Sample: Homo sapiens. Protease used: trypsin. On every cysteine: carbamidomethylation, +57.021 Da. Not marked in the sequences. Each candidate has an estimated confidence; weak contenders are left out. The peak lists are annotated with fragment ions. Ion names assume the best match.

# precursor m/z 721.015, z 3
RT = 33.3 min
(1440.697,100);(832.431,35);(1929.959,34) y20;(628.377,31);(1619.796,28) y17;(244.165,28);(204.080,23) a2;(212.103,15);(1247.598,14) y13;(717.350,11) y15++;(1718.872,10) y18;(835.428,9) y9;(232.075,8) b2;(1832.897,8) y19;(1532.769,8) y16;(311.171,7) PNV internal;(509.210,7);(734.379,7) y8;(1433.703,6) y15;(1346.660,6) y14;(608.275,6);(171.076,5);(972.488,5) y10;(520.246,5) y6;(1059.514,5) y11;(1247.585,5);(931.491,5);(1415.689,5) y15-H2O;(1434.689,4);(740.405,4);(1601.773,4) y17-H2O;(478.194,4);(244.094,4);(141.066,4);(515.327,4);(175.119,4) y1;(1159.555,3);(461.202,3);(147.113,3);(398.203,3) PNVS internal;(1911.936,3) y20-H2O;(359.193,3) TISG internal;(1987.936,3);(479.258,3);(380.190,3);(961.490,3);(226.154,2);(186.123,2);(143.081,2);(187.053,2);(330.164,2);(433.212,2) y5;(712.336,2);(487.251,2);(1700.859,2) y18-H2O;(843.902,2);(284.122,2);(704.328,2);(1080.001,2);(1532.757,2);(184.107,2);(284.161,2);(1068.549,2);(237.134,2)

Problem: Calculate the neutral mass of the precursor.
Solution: From (m/z − 1.00728) × 3 we get 2160.023 Da.

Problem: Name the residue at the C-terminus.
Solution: R (arginine).

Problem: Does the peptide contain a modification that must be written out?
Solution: No, nothing to report.

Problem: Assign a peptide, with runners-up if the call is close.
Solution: CAPNVSVSVSTSHTTISGGGSR (99%)

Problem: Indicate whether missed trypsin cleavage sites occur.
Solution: Zero missed sites.